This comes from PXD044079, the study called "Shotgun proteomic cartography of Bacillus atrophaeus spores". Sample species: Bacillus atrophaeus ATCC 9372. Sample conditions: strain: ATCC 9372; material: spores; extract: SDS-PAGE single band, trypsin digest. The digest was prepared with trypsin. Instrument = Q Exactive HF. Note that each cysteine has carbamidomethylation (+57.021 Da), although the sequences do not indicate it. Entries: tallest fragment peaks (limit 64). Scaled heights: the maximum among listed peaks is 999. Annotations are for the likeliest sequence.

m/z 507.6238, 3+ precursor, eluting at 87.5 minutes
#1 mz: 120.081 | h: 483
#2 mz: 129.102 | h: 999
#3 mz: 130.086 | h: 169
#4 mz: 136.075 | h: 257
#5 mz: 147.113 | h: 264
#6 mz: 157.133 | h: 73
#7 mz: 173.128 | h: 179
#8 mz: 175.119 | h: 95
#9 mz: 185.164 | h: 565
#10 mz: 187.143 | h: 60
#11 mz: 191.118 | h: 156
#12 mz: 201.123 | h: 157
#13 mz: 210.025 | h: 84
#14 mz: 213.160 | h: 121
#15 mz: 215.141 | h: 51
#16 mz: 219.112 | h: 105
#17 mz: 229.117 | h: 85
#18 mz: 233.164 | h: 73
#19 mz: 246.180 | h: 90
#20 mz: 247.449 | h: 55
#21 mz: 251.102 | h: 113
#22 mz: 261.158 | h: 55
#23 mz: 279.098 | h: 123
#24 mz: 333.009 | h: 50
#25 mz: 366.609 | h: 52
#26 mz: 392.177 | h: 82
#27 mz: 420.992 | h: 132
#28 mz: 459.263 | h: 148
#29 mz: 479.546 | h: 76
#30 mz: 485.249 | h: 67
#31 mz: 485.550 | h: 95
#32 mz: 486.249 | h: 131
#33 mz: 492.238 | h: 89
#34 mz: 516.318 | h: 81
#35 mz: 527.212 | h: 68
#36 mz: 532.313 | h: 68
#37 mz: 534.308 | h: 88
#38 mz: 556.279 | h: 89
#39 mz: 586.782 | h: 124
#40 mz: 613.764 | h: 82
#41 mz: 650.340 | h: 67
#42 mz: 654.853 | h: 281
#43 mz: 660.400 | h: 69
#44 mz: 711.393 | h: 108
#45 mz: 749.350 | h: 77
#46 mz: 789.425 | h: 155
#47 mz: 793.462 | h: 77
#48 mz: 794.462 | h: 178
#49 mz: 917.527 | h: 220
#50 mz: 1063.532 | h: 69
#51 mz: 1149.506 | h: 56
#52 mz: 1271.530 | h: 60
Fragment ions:
- 147.113: y1
- 246.180: y2
- 660.400: y6
- 789.425: y7
- 917.527: y8
- 459.263: y8^2
- 654.853: y11^2
- 711.393: y12^2
- 213.160: b2
- 129.102: y1-18
- 130.086: y1-17
- 185.164: a2
- 392.177: internal-IDY
- 136.075: immonium Y
Candidate sequences: {"VIDYIKETAEIVK": "99%"}
Modified residues: none; Mass error: -0.1 ppm; Bonds covered: 7 of 12; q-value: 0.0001; Protein: ABC protein involved in RecA-independent precise excision of transposons (BATR1942_01285, A0ABN3Z5H3); Protein positions: 399-411; Observed mass: 1519.850 Da